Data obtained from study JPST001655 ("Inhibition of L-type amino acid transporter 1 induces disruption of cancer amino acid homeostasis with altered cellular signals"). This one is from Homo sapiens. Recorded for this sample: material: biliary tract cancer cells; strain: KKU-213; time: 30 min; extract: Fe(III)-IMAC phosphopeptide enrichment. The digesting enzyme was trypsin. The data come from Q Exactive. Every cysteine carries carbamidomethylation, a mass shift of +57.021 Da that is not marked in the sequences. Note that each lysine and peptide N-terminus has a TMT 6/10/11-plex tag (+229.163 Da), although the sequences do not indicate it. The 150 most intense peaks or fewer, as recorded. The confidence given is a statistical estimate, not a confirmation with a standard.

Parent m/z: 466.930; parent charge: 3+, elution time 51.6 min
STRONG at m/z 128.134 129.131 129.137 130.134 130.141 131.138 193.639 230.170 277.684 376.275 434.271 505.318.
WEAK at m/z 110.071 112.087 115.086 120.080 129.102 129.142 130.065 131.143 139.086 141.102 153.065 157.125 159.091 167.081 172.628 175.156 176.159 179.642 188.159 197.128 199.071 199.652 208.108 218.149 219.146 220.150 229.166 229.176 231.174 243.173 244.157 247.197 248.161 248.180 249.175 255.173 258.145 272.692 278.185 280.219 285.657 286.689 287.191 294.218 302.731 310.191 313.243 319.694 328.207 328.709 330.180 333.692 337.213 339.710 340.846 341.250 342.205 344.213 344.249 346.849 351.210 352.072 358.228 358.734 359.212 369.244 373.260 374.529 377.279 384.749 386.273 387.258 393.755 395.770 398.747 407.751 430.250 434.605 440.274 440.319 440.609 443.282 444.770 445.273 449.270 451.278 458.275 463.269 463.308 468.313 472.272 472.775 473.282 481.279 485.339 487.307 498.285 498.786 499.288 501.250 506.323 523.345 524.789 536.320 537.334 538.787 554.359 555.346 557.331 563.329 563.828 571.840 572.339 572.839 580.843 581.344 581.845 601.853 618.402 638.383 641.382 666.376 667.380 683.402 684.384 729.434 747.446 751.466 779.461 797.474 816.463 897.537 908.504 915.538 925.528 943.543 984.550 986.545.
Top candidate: RVS(ph)ELEK, 99%
Chemical formula: C52[13C]8H106N13[15N]2O20P | Calculated monoisotopic mass: 1397.7685 Da | Explained intensity: 59% | Neutral mass: 1397.768 Da | Order not shown by the fragments: none
Matched peaks:
* 376.275 = y1
* 505.318 = y2
* 618.402 = y3
* 747.446 = y4
* 386.273 = b1
* 193.639 = b1^2
* 485.339 = b2
* 243.173 = b2^2
* 487.307 = y2-18
* 244.157 = y2-18^2
* 729.434 = y4-18
* 816.463 = y5-98
* 915.538 = y6-98
* 458.275 = y6-98^2
* 554.359 = b3-98
* 277.684 = b3-98^2
* 683.402 = b4-98
* 342.205 = b4-98^2
* 398.747 = b5-98^2
* 925.528 = b6-98
* 463.269 = b6-98^2
* 434.271 = precursor-98^3
* 112.087 = imm. R-17
* 230.170 = whole tag
* 128.134 = reporter ion
* 129.131 = reporter ion
* 129.137 = reporter ion
* 129.142 = reporter ion
* 130.134 = reporter ion
* 130.141 = reporter ion
* 131.138 = reporter ion
* 131.143 = reporter ion
* 231.174 = whole tag iso1
* 278.185 = b3-98^2 iso1
* 377.279 = y1 iso1
* 434.605 = precursor-98^3 iso1
* 506.323 = y2 iso1